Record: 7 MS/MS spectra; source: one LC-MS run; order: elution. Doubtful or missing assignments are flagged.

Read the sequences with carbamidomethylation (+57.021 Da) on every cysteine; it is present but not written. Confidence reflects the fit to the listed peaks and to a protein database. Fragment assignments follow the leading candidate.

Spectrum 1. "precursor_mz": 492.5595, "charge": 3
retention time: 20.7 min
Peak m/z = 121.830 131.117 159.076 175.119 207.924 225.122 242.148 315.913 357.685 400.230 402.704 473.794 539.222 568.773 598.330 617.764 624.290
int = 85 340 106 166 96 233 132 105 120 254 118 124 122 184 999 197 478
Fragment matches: y1 at 175.119 | y3 at 400.230 | y5 at 598.330 | y11++ at 617.764 | b2 at 242.148 | y7-H3PO4++ at 402.704 | y11-H3PO4++ at 568.773 | b2-NH3 at 225.122 | SA internal at 159.076
Hits:
* LQSASSHS(ph)PTPQR (more likely than not, 70%)
* LQSASS(ph)HSPTPQR (less likely, 5%)

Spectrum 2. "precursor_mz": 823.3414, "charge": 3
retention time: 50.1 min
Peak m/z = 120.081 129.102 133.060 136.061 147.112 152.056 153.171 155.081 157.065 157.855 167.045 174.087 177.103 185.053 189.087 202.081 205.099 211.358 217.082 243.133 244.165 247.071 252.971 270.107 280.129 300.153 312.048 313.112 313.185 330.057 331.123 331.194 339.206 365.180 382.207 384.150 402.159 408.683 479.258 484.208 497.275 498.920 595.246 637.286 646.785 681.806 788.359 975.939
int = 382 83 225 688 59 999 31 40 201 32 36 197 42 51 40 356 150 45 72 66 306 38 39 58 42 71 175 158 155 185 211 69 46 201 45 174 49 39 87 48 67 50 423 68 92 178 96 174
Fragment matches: y1 at 147.112 | y2 at 244.165 | y5 at 595.246 | b2 at 202.081 | b3 at 331.123 | b4 at 402.159 | y1-H2O at 129.102 | y3-H3PO4 at 313.185 | b2-NH3 at 185.053 | b3-H2O at 313.112 | b4-H2O at 384.150 | a2 at 174.087 | ADL internal at 300.153 | Imm-F at 120.081
Hits:
* NSEADLEESFNEHELEPSS(ph)PK (about even, 60%)
* NSEADLEESFNEHELEPS(ph)SPK (less likely, 30%)

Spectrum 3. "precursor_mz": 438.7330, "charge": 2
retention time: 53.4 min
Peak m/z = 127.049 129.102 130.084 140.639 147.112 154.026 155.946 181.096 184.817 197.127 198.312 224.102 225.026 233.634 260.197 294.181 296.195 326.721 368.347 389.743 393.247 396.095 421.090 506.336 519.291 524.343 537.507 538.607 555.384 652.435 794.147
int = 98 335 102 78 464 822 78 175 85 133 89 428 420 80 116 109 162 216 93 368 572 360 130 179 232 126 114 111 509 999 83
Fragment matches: y1 at 147.112 | b2 at 197.127 | b3 at 294.181 | b4 at 393.247 | y1-H2O at 129.102 | y1-NH3 at 130.084 | precursor-H3PO4++ at 389.743 | VPV internal at 296.195
Hits:
* PVPVGVT(ph)K (highly likely, 95%)
Modifications: phosphorylation on T7 | Elemental formula: C37H66N9O13P | Monoisotopic mass: 875.4518 Da | Explained intensity: 29% | Cleavage: one end was not made by the enzyme | Residues whose order the peaks leave open: P1-V2, G5-T7

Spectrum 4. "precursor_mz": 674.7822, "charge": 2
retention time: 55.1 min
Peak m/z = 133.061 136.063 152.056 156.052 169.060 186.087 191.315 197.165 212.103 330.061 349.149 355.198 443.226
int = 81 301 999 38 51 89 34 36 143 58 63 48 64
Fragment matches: y1 at 133.061 | y4 at 443.226 | b2 at 186.087 | b3 at 349.149 | b2-NH3 at 169.060
Hits:
* GQYYGGS(ph)LPNVN (about even, 40%)
* GQYY(ph)GGSLPNVN (less likely, 25%)
* GQY(ph)YGGSLPNVN (less likely, 5%)

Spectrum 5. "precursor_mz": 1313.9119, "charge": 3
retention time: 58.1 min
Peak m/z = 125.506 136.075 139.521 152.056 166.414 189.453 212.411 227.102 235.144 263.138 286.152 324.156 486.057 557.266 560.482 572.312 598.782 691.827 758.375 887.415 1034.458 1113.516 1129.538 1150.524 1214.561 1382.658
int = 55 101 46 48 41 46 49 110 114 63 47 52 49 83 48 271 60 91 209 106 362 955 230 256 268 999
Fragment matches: y5 at 572.312 | y7 at 758.375 | y8 at 887.415 | y10 at 1113.516 | y10++ at 557.266 | y11 at 1214.561 | y13 at 1382.658 | y13++ at 691.827 | b2 at 263.138 | b10 at 1129.538 | y2-NH3 at 286.152 | y11-H2O++ at 598.782 | a2 at 235.144 | EP internal at 227.102 | EPP internal at 324.156 | Imm-Y at 136.075
Hits:
* YVEPPEM(ox)IGPMRPEQFS(ph)DEVEPATPEEGEPATQR isolated at M+1 (less likely, 30%)
* YVEPPEMIGPM(ox)RPEQFS(ph)DEVEPATPEEGEPATQR isolated at M+1 (less likely, 30%)

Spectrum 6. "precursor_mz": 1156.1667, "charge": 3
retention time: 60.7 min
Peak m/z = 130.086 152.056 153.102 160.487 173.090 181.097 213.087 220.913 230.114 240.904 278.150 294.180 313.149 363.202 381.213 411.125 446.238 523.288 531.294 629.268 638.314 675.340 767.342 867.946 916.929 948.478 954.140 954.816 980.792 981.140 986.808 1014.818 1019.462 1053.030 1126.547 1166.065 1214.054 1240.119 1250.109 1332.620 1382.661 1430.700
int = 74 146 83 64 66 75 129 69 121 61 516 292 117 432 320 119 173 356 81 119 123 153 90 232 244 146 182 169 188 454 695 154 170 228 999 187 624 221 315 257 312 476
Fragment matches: y2 at 294.180 | y3 at 381.213 | y5 at 523.288 | y6 at 638.314 | y7 at 767.342 | y10 at 1126.547 | y27+++ at 1019.462 | b2 at 230.114 | b3 at 411.125 | y1-NH3 at 130.086 | y3-H2O at 363.202 | y19-H3PO4++ at 1053.030 | y25-H3PO4++ at 1382.661 | b2-NH3 at 213.087 | b3-H3PO4 at 313.149 | PPVS(ph)PA internal at 629.268
Hits:
* TQT(ph)PPVS(ph)PAPQPTEERLPSS(ph)PVYEDAASFK (about even, 60%)
* TQT(ph)PPVS(ph)PAPQPTEERLPS(ph)SPVYEDAASFK (less likely, 15%)
* TQT(ph)PPVS(ph)PAPQPT(ph)EERLPSSPVYEDAASFK (less likely, 5%)

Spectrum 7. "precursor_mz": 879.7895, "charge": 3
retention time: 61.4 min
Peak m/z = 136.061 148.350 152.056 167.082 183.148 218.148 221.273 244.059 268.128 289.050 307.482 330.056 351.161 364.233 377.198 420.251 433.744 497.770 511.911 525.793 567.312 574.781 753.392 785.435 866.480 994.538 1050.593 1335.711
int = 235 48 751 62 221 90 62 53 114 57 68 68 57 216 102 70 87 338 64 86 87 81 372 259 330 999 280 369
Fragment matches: y2 at 218.148 | y7 at 785.435 | y10++ at 574.781 | b3 at 364.233 | b6 at 753.392 | b6++ at 377.198 | b7 at 866.480 | b7++ at 433.744 | b8 at 994.538 | b8++ at 497.770 | y10-H3PO4 at 1050.593 | y10-H3PO4++ at 525.793 | y13-H3PO4 at 1335.711
Hits:
* ILHPEYLQPLPSTPVS(ph)PIELDAK (highly likely, 90%)
Modifications: phosphorylation on S16 | Elemental formula: C119H190N27O38P | Monoisotopic mass: 2636.3503 Da | Explained intensity: 64% | Cleavage: one end was not made by the enzyme | Residues whose order the peaks leave open: I1-H3, P4-Y6, P9-T13, P14-S16, P17-D21, A22-K23

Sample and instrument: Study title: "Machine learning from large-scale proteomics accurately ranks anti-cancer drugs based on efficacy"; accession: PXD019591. Sample: Homo sapiens. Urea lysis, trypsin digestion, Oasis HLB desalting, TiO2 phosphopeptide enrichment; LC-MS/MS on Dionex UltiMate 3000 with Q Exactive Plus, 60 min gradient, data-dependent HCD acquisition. Experimental condition: material: cancer cell line. Digest: trypsin. The peptides were measured on Q Exactive Plus.